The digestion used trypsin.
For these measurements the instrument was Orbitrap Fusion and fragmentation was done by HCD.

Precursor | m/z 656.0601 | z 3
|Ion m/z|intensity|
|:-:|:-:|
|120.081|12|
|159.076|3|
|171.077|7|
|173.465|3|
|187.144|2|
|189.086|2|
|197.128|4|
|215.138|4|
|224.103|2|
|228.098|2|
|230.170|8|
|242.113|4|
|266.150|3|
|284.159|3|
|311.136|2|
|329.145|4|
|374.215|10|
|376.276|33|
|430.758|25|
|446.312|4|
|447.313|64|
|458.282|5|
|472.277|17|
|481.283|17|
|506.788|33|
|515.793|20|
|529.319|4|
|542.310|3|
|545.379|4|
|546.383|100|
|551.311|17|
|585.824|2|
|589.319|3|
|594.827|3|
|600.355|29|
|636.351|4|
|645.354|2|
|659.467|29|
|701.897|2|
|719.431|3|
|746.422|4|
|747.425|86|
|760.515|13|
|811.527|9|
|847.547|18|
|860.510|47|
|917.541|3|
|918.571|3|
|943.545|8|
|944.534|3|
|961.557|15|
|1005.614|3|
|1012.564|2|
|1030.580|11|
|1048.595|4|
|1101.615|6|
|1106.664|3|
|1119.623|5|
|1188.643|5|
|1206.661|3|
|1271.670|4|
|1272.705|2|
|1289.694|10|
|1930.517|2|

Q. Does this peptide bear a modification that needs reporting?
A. Affirmative: a TMT 6/10/11-plex tag on the N-terminus, deamidation on N2 and a TMT 6/10/11-plex tag on K15.

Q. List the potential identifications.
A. (+229.16)-LN(+0.98)AAFLTSASTIVAK(+229.16)
Estimated confidence: firm, 98%

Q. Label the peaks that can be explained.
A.
| m/z | ion |
|---|---|
| 376.276 | y1 |
| 447.313 | y2 |
| 546.383 | y3 |
| 659.467 | y4 |
| 760.515 | y5 |
| 847.547 | y6 |
| 1005.614 | y8 |
| 1106.664 | y9 |
| 719.431 | y12^2+ |
| 458.282 | b2 |
| 529.319 | b3 |
| 600.355 | b4 |
| 747.425 | b5 |
| 860.510 | b6 |
| 961.557 | b7 |
| 1048.595 | b8 |
| 1119.623 | b9 |
| 1206.661 | b10 |
| 943.545 | b7-H2O |
| 944.534 | b7-NH3 |
| 1030.580 | b8-H2O |
| 1101.615 | b9-H2O |
| 1188.643 | b10-H2O |
| 1289.694 | b11-H2O |
| 159.076 | int(SA) |
| 171.077 | int(TS-H2O) |
| 187.144 | int(LT-CO) |
| 189.086 | int(TS) |
| 197.128 | int(LT-H2O) |
| 215.138 | int(LT) |
| 120.081 | immonium F |
| 230.170 | tag ion |

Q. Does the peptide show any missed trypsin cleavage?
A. It has none.

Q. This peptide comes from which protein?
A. Uncharacterized protein (CHLRE_18g750047v5, A0A2K3CNK7), residues 875 to 889.

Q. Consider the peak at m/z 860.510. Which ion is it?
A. The identity of the m/z 860.510 peak is b6: the first 6 residues (LNAAFL), charge 1+.